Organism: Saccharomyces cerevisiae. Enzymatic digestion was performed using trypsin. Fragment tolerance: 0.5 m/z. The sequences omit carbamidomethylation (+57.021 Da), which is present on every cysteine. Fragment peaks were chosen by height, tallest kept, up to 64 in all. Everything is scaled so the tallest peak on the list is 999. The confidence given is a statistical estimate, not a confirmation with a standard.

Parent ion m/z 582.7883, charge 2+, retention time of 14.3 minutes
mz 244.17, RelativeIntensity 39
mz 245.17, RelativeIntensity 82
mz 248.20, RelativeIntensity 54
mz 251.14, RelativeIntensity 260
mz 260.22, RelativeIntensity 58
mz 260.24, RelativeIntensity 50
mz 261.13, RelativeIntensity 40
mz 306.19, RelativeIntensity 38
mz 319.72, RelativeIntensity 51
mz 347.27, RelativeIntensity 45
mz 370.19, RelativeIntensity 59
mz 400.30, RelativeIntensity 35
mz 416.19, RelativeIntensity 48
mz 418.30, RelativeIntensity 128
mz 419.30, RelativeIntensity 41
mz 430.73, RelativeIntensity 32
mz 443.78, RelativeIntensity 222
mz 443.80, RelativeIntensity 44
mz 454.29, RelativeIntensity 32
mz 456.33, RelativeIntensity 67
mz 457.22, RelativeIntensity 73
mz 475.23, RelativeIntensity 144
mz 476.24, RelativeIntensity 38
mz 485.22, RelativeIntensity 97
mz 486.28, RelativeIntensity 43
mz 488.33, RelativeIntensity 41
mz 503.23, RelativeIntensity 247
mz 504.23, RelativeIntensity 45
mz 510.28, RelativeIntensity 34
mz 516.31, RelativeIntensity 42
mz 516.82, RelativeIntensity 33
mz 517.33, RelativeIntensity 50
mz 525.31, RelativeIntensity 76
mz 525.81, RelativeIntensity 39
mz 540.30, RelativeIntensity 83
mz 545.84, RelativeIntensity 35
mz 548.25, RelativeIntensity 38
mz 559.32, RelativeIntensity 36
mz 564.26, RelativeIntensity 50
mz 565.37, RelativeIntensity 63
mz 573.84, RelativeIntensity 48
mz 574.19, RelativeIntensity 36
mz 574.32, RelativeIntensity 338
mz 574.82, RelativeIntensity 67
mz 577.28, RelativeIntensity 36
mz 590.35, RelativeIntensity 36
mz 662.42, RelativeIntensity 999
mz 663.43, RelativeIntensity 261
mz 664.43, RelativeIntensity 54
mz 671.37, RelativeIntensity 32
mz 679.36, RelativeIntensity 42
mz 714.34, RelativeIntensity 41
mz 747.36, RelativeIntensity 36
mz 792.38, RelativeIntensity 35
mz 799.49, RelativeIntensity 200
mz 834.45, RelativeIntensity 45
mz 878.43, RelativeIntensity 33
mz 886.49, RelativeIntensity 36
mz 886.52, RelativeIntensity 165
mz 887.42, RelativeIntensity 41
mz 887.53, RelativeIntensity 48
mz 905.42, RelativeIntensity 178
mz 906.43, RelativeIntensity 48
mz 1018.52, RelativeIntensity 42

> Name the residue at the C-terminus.
Residue: lysine (K).

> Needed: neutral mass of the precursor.
The expression (m/z − 1.00728) × 2 evaluates to 1163.562 Da.

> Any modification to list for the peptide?
No, none to report.

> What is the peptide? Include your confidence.
1) DYSHPFASLK (prob. 0.99)

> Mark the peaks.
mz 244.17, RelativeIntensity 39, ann ?
mz 245.17, RelativeIntensity 82, ann ?
mz 248.20, RelativeIntensity 54, ann ?
mz 251.14, RelativeIntensity 260, ann a2
mz 260.22, RelativeIntensity 58, ann y2
mz 260.24, RelativeIntensity 50, ann ?
mz 261.13, RelativeIntensity 40, ann ?
mz 306.19, RelativeIntensity 38, ann ?
mz 319.72, RelativeIntensity 51, ann ?
mz 347.27, RelativeIntensity 45, ann y3
mz 370.19, RelativeIntensity 59, ann ?
mz 400.30, RelativeIntensity 35, ann ?
mz 416.19, RelativeIntensity 48, ann ?
mz 418.30, RelativeIntensity 128, ann y4
mz 419.30, RelativeIntensity 41, ann y4 iso1
mz 430.73, RelativeIntensity 32, ann ?
mz 443.78, RelativeIntensity 222, ann y8++
mz 443.80, RelativeIntensity 44, ann ?
mz 454.29, RelativeIntensity 32, ann ?
mz 456.33, RelativeIntensity 67, ann ?
mz 457.22, RelativeIntensity 73, ann ?
mz 475.23, RelativeIntensity 144, ann a4
mz 476.24, RelativeIntensity 38, ann ?
mz 485.22, RelativeIntensity 97, ann b4-H2O
mz 486.28, RelativeIntensity 43, ann b4-H2O iso1
mz 488.33, RelativeIntensity 41, ann ?
mz 503.23, RelativeIntensity 247, ann b4
mz 504.23, RelativeIntensity 45, ann b4 iso1
mz 510.28, RelativeIntensity 34, ann ?
mz 516.31, RelativeIntensity 42, ann ?
mz 516.82, RelativeIntensity 33, ann ?
mz 517.33, RelativeIntensity 50, ann ?
mz 525.31, RelativeIntensity 76, ann ?
mz 525.81, RelativeIntensity 39, ann ?
mz 540.30, RelativeIntensity 83, ann ?
mz 545.84, RelativeIntensity 35, ann ?
mz 548.25, RelativeIntensity 38, ann ?
mz 559.32, RelativeIntensity 36, ann ?
mz 564.26, RelativeIntensity 50, ann ?
mz 565.37, RelativeIntensity 63, ann y5
mz 573.84, RelativeIntensity 48, ann ?
mz 574.19, RelativeIntensity 36, ann ?
mz 574.32, RelativeIntensity 338, ann ?
mz 574.82, RelativeIntensity 67, ann ?
mz 577.28, RelativeIntensity 36, ann ?
mz 590.35, RelativeIntensity 36, ann ?
mz 662.42, RelativeIntensity 999, ann y6
mz 663.43, RelativeIntensity 261, ann y6 iso1
mz 664.43, RelativeIntensity 54, ann ?
mz 671.37, RelativeIntensity 32, ann ?
mz 679.36, RelativeIntensity 42, ann ?
mz 714.34, RelativeIntensity 41, ann ?
mz 747.36, RelativeIntensity 36, ann b6
mz 792.38, RelativeIntensity 35, ann ?
mz 799.49, RelativeIntensity 200, ann y7
mz 834.45, RelativeIntensity 45, ann ?
mz 878.43, RelativeIntensity 33, ann ?
mz 886.49, RelativeIntensity 36, ann ?
mz 886.52, RelativeIntensity 165, ann y8
mz 887.42, RelativeIntensity 41, ann ?
mz 887.53, RelativeIntensity 48, ann ?
mz 905.42, RelativeIntensity 178, ann b8
mz 906.43, RelativeIntensity 48, ann b8 iso1
mz 1018.52, RelativeIntensity 42, ann b9

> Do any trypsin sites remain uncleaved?
It has none.